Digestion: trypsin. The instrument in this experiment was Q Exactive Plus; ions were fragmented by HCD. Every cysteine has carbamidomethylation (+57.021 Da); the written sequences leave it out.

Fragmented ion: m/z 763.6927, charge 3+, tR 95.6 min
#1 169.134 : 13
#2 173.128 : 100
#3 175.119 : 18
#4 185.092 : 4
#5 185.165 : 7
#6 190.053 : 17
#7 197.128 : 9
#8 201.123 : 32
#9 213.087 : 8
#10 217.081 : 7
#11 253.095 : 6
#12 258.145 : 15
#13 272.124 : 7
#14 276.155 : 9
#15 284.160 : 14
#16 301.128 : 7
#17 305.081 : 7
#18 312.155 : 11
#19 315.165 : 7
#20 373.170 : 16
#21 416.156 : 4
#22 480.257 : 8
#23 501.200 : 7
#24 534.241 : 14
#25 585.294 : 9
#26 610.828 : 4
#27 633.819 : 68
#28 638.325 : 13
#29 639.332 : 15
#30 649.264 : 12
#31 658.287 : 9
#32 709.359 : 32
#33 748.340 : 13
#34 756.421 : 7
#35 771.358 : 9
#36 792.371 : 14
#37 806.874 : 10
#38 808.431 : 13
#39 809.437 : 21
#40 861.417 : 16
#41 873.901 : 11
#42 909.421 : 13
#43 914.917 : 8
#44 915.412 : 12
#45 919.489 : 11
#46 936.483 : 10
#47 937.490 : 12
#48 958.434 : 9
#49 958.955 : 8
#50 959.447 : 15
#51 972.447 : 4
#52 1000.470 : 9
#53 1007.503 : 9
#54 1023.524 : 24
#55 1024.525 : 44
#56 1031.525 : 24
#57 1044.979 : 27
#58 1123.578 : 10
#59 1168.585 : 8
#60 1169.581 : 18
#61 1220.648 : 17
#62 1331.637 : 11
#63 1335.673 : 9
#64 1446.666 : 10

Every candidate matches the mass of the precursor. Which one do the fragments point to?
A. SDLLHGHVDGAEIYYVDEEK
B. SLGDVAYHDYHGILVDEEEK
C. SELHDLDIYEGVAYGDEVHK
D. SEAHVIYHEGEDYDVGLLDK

B (SLGDVAYHDYHGILVDEEEK).

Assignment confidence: 99%
Annotated peaks: a2+ (173.128), b2+ (201.123), int. HD (253.095), b3+ (258.145), int. GDV (272.124), y2+ (276.155), int. YH (301.128), b4+ (373.170), int. YHD (416.156), y4+ (534.241), y5+ (649.264), b12++ (658.287), y6+ (748.340), y13++ (792.371), y7+ (861.417), y14++ (873.901), y15++ (909.421), b9+ (958.434), y16++ (958.955), y9+ (1031.525), y18++ (1044.979), y10+ (1168.585), y11+ (1331.637), y12+ (1446.666)